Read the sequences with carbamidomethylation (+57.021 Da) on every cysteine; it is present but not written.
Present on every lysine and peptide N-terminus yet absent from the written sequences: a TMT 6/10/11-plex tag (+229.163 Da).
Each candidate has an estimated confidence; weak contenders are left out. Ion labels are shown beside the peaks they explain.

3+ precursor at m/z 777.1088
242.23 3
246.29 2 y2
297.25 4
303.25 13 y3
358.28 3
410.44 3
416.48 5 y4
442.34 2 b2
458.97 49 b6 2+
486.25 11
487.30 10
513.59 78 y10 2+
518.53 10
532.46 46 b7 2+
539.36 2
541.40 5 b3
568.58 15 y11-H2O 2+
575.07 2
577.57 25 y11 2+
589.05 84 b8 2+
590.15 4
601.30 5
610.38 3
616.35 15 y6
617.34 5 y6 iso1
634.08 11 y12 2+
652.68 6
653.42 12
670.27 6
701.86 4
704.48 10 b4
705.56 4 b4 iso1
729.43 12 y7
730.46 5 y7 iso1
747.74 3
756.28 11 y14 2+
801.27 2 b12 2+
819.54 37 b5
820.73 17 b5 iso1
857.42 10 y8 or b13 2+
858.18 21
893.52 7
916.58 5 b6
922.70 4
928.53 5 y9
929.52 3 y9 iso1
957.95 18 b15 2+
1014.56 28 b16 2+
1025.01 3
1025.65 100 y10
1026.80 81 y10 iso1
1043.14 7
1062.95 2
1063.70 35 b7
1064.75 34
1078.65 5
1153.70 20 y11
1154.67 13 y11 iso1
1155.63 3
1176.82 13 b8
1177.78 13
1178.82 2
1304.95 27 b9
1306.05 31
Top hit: VIVYDPFLQPAQIEAIGAR 0.99
Mods: only the fixed ones
Cleavages seen: 14 of 18
Termini: one end was not made by the enzyme
Order not fixed by the main ion series: V1-I2, A11-Q12, E14-A15, A18-R19

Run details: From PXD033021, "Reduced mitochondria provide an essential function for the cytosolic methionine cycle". Species sampled: Paratrimastix pyriformis. Sample details: material: cells; tmt channels: differential centrifugation subcellular fractions (LOPIT). The protease used was trypsin. Instrument: Orbitrap Fusion (fragmentation by CID). Fragment m/z values are accurate only to about 0.5.